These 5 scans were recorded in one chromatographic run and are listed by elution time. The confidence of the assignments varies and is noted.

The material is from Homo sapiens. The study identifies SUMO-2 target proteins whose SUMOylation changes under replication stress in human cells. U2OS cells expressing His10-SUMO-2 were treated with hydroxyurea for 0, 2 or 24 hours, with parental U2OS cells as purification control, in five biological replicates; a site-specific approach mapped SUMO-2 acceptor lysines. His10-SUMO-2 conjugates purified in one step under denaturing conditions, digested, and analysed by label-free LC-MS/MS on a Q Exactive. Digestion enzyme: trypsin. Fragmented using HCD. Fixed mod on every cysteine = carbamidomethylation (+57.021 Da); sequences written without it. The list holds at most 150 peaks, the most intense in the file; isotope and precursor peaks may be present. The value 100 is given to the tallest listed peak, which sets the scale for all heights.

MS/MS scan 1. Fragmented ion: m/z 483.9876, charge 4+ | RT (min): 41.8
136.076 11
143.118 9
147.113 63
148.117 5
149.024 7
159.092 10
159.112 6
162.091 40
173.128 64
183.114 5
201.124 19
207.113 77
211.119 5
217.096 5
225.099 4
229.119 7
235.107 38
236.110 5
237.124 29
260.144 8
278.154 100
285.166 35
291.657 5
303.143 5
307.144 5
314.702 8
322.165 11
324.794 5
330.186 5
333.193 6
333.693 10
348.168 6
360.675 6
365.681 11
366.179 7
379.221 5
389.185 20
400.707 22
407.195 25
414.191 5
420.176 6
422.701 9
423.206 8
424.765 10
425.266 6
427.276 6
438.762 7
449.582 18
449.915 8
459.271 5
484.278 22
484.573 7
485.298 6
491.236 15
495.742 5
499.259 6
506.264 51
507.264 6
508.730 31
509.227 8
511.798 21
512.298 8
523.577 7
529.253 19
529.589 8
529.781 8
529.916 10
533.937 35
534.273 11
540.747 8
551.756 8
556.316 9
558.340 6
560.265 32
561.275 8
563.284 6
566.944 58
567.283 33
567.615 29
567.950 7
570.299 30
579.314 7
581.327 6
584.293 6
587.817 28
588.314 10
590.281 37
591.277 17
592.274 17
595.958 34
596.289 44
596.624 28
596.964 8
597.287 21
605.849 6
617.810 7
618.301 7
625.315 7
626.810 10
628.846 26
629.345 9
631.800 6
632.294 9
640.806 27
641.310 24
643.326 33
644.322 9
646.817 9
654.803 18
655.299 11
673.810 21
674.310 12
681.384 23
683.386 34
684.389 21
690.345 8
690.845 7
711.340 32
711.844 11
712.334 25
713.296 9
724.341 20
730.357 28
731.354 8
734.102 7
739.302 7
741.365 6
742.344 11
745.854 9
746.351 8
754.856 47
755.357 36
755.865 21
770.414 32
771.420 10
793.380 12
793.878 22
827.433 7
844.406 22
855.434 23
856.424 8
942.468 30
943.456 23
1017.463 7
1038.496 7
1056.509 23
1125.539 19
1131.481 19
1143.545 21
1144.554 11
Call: FSLARQVDGDNSHVEMK
Reliability: near certain
PTMs: none | Calculated monoisotopic mass: 1931.9160 Da | Matched intensity: 42% | Taxon: Homo sapiens | Neutral mass: 1931.921 Da
Identified fragments:
147.11: y(1)
278.15: y(2)
407.20: y(3)
506.26: y(4)
643.33: y(5)
322.17: y(5)^2
730.36: y(6)
365.68: y(6)^2
844.41: y(7)
422.70: y(7)^2
508.73: y(9)^2
1131.48: y(10)
793.38: y(14)^2
529.25: y(14)^3
566.94: y(15)^3
595.96: y(16)^3
235.11: b(2)
596.29: b(16)^3
260.14: y(2)-H2O
389.19: y(3)-H2O
625.32: y(5)-H2O
712.33: y(6)-H2O
414.19: y(7)-NH3^2
217.10: b(2)-H2O
330.19: b(3)-H2O
754.86: b(14)-H2O^2
207.11: a(2)
348.17: internal-HVE-H2O
366.18: internal-HVE
148.12: y(1) isotope
236.11: b(2) isotope
423.21: y(7)^2 isotope
507.26: y(4) isotope
509.23: y(9)^2 isotope
529.59: y(14)^3 isotope
567.28: y(15)^3 isotope
567.62: y(15)^3 2nd isotope
567.95: y(15)^3 3rd isotope
596.62: b(16)^3 isotope
596.96: b(16)^3 2nd isotope
731.35: y(6) isotope
755.36: b(14)-H2O^2 isotope
755.87: b(14)-H2O^2 2nd isotope
793.88: y(14)^2 isotope

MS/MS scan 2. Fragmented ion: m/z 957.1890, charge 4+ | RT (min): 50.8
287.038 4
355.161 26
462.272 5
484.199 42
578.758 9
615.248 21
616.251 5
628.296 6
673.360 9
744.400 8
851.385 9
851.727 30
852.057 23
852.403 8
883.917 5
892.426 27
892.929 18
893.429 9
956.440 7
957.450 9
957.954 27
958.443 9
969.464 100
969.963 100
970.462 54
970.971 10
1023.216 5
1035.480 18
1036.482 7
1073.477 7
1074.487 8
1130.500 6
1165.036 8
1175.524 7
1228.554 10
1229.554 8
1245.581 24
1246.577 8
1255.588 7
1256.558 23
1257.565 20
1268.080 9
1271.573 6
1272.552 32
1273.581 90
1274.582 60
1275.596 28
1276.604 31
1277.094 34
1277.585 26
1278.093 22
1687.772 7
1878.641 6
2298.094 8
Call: QSQESRMPETVPQEEMPGPPLNSESGEEAPTGRDK with an M+1 precursor
Reliability: toss-up
Other candidates: QSQESRMPETVPQ[Deamidated]EEMPGPPLNSESGEEAPTGRDK, long shot
Neutral mass: 3824.727 Da (M+1 peak)
Identified fragments for the first candidate:
673.36: y(6)
744.40: y(7)
892.43: y(17)^2
969.46: y(19)^2
1276.60: y(24)^2
851.39: y(24)^3
1073.48: b(9)
1273.58: b(11)
883.92: y(17)-NH3^2
1268.08: y(24)-NH3^2
578.76: b(10)-H2O^2
1255.59: b(11)-H2O
1256.56: b(11)-NH3
628.30: b(11)-H2O^2
1245.58: a(11)
355.16: internal-PQE
462.27: internal-PGPPL
615.25: internal-PQEEM
616.25: internal-PQEEM isotope
851.73: y(24)^3 isotope
852.06: y(24)^3 2nd isotope
892.93: y(17)^2 isotope
893.43: y(17)^2 2nd isotope
969.96: y(19)^2 isotope
970.46: y(19)^2 2nd isotope
970.97: y(19)^2 3rd isotope
1074.49: b(9) isotope
1246.58: a(11) isotope
1257.57: b(11)-NH3 isotope
1274.58: b(11) isotope
1275.60: b(11) 2nd isotope

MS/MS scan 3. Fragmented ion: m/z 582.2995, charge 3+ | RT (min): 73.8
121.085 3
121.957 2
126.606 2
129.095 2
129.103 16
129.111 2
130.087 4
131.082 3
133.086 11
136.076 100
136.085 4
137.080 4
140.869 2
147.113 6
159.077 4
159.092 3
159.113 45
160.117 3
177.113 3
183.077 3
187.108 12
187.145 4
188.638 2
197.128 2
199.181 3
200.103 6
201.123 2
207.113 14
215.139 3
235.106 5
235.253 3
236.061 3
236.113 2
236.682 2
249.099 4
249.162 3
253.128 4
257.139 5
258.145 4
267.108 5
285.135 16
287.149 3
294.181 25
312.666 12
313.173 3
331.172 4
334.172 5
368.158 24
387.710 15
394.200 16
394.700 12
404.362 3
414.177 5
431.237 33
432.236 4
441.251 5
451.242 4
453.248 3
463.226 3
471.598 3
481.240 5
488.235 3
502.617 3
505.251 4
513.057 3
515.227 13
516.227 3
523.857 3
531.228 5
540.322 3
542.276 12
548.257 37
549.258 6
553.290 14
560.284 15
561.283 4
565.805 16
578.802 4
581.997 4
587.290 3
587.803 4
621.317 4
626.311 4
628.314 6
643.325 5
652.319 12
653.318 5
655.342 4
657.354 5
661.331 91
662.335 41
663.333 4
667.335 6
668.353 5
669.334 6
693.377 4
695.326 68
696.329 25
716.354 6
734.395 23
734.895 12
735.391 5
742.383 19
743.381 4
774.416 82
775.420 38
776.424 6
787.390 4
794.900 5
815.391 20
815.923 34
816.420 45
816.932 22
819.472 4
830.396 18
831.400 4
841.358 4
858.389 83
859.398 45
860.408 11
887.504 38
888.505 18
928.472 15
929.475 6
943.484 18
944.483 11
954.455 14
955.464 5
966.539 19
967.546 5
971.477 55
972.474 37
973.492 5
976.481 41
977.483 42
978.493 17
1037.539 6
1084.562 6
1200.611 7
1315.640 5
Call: [Carbamyl]-AYNRFYLLTEHFK
Reliability: near certain
PTMs: carbamylation on the N-terminus | Calculated monoisotopic mass: 1743.8733 Da | Matched intensity: 67% | Taxon: Homo sapiens | Neutral mass: 1743.877 Da
Identified fragments:
147.11: y(1)
294.18: y(2)
431.24: y(3)
560.28: y(4)
661.33: y(5)
331.17: y(5)^2
774.42: y(6)
387.71: y(6)^2
887.50: y(7)
734.40: y(11)^2
815.92: y(12)^2
548.26: b(4)
695.33: b(5)
858.39: b(6)
971.48: b(7)
1084.56: b(8)
129.10: y(1)-H2O
130.09: y(1)-NH3
542.28: y(4)-H2O
643.33: y(5)-H2O
531.23: b(4)-NH3
841.36: b(6)-NH3
954.46: b(7)-NH3
667.34: a(5)
830.40: a(6)
943.48: a(7)
187.15: internal-LT-CO
197.13: internal-LT-H2O
215.14: internal-LT
249.10: internal-EH-H2O
257.14: internal-HF-CO
267.11: internal-EH
285.14: internal-HF
368.16: internal-TEH
414.18: internal-EHF
481.24: internal-LTEH
515.23: internal-TEHF
136.08: imm. Y
137.08: imm. Y isotope
516.23: internal-TEHF isotope
549.26: b(4) isotope
561.28: y(4) isotope
662.34: y(5) isotope
663.33: y(5) 2nd isotope
696.33: b(5) isotope
734.90: y(11)^2 isotope
735.39: y(11)^2 2nd isotope
775.42: y(6) isotope
776.42: y(6) 2nd isotope
816.42: y(12)^2 isotope
831.40: a(6) isotope
859.40: b(6) isotope
860.41: b(6) 2nd isotope
888.51: y(7) isotope
944.48: a(7) isotope
955.46: b(7)-NH3 isotope
972.47: b(7) isotope

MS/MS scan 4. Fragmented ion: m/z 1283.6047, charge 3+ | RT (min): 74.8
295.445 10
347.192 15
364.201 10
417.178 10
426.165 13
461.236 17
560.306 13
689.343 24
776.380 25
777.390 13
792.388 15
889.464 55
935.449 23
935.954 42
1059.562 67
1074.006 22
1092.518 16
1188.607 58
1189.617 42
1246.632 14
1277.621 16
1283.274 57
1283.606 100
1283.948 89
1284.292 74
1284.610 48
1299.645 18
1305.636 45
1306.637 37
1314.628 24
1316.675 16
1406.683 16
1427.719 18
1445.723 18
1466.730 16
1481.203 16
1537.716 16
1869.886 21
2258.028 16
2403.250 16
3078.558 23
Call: LRYTEEGKDVDVSVYDFEEEQ[Deamidated]QEGLLSEVNAEK
Reliability: toss-up
Other candidates: LRYTEEGKDVDVSVYDFEEEQQEGLLSEVNAEK with an M+1 precursor, long shot
Taxon: Homo sapiens | Neutral mass: 3847.792 Da
Identified fragments for the first candidate:
347.19: y(3)
461.24: y(4)
560.31: y(5)
689.34: y(6)
776.38: y(7)
889.46: y(8)
1059.56: y(10)
1188.61: y(11)
1316.68: y(12)
1445.72: y(13)
2258.03: y(19)
792.39: b(6)
1092.52: b(9)
1869.89: b(16)
935.45: b(16)^2
1299.65: y(12)-NH3
1427.72: y(13)-H2O
1283.61: p^3
426.17: internal-YDF
777.39: y(7) isotope
935.95: b(16)^2 isotope
1189.62: y(11) isotope
1283.95: p^3 isotope
1284.29: p^3 2nd isotope

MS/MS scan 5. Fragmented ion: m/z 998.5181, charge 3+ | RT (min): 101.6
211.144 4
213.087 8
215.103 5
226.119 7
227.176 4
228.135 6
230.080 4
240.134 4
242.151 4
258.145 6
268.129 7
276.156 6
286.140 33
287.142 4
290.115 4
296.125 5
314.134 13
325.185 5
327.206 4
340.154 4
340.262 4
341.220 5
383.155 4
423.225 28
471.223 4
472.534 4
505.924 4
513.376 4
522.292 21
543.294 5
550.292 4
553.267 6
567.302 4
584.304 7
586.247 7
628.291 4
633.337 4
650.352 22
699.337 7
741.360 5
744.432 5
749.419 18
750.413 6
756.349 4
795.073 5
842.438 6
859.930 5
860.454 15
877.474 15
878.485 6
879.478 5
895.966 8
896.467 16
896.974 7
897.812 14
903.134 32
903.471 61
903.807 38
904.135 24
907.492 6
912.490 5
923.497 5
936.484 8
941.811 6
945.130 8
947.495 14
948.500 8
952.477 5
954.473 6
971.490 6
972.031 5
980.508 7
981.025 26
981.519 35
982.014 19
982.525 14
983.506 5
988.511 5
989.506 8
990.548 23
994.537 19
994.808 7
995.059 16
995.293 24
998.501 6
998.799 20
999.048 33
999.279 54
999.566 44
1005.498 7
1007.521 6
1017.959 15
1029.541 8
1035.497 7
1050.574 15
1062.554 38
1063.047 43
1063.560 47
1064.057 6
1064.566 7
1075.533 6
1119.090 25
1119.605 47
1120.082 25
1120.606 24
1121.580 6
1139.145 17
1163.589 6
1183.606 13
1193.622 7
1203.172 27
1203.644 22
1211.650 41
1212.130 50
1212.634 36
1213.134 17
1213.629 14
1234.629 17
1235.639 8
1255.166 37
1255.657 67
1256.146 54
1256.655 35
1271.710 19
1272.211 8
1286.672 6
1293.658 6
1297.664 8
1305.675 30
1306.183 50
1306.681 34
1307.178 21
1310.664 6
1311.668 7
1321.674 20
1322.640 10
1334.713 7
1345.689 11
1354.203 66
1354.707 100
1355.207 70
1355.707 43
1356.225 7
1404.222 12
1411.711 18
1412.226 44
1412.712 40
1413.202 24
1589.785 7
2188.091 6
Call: AVDPTSGQLYGLARELSDEIQVQVFEK with an M+1 precursor
Reliability: very likely
PTMs: none | Calculated monoisotopic mass: 2991.5189 Da | Matched intensity: 54% | Taxon: Homo sapiens | Neutral mass: 2992.532 Da (M+1 peak)
Identified fragments:
276.16: y(2)
423.23: y(3)
522.29: y(4)
650.35: y(5)
749.42: y(6)
877.47: y(7)
990.55: y(8)
1119.61: y(9)
1234.63: y(10)
1321.67: y(11)
860.45: y(14)^2
895.97: y(15)^2
981.03: y(17)^2
1062.55: y(18)^2
1119.09: y(19)^2
1211.65: y(21)^2
1255.17: y(22)^2
1305.68: y(23)^2
1354.20: y(24)^2
903.13: y(24)^3
1411.71: y(25)^2
286.14: b(3)
628.29: b(7)
756.35: b(8)
972.03: y(17)-H2O^2
1345.69: y(24)-NH3^2
268.13: b(3)-H2O
553.27: b(6)-H2O
1163.59: b(22)-NH3^2
258.15: a(3)
213.09: internal-DP
215.10: internal-VD
228.14: internal-QV
242.15: internal-QL
296.13: internal-DPT-H2O
314.13: internal-DPT
327.21: internal-VQV
341.22: internal-IQV
471.22: internal-PTSGQ
584.30: internal-PTSGQL
287.14: b(3) isotope
878.49: y(7) isotope
896.47: y(15)^2 isotope
896.97: y(15)^2 2nd isotope
903.47: y(24)^3 isotope
903.81: y(24)^3 2nd isotope
904.14: y(24)^3 3rd isotope
981.52: y(17)^2 isotope
982.01: y(17)^2 2nd isotope
1063.05: y(18)^2 isotope
1120.61: y(9) isotope
1235.64: y(10) isotope
1255.66: y(22)^2 isotope
1306.18: y(23)^2 isotope
1306.68: y(23)^2 2nd isotope
1307.18: y(23)^2 3rd isotope
1354.71: y(24)^2 isotope
1355.21: y(24)^2 2nd isotope
1355.71: y(24)^2 3rd isotope